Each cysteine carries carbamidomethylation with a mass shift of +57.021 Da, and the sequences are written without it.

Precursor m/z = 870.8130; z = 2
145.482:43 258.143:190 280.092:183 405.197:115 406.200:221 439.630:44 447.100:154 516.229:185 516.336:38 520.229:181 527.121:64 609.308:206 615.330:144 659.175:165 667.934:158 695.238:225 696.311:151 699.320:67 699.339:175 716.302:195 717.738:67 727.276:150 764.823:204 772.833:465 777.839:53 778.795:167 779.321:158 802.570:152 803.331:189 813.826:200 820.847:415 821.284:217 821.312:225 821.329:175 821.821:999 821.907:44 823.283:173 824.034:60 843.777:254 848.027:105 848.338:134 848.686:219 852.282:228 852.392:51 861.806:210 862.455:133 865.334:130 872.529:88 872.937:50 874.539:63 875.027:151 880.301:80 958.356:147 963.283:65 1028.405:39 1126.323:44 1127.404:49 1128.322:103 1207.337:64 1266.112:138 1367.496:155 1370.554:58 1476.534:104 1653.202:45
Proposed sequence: KEEEVT(ph)S(ph)EEDEEK
Match confidence: very high
Theoretical neutral mass: 1739.6064 Da; Matched intensity: 23%; From protein: DNA-directed RNA polymerase III subunit RPC7-like (POLR3GL, Q9BT43); Order taken from the database: K1-E2, T6-E9, E11-K13
Fragment ions: 258.143: b2; 405.197: y3; 516.229: b4; 520.229: y4; 821.821: precursor-H3PO4(2+); 861.806: precursor-H2O(2+); 865.334: b7-H3PO4; 1126.323: y8; 1127.404: y9-H3PO4; 1367.496: b11-H3PO4

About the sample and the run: The sample comes from Homo sapiens. Sample details: strain: HEK293T; material: cell lysate; extract: TiO2 phosphopeptide enrichment. Proteins were digested with trypsin.